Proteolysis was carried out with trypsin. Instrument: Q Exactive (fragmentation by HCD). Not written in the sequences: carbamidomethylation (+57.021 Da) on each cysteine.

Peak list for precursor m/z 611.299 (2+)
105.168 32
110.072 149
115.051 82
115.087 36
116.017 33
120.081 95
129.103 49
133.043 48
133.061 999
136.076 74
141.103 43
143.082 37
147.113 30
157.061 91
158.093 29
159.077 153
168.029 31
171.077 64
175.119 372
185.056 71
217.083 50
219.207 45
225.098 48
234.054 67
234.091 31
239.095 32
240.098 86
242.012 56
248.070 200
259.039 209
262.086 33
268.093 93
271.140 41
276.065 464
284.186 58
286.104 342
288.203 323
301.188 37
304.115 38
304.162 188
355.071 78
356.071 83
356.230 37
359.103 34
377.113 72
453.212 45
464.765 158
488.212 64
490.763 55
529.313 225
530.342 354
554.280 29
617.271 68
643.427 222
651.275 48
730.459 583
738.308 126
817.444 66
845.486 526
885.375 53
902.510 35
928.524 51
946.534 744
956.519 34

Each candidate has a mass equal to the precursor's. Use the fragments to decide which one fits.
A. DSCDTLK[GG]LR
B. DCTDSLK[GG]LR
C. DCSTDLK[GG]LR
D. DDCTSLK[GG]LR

B - DCTDSLK[GG]LR. The b and y ions that match come to 4 for A, 9 for B, 6 for C and 5 for D.

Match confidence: firm, 99%
Peaks accounted for: [(133.043, "imm C(cam)"), (158.093, "y1-NH3"), (175.119, "y1"), (217.083, "internal-TD"), (234.091, "internal-CT-CO"), (248.070, "a2"), (262.086, "internal-CT"), (276.065, "b2"), (286.104, "internal-TDS-H2O"), (288.203, "y2"), (304.115, "internal-TDS"), (356.230, "internal-LK[GG]"), (359.103, "b3-H2O"), (377.113, "b3"), (464.765, "y7-H2O 2+"), (530.342, "y3"), (643.427, "y4"), (730.459, "y5"), (845.486, "y6"), (928.524, "y7-H2O"), (946.534, "y7")]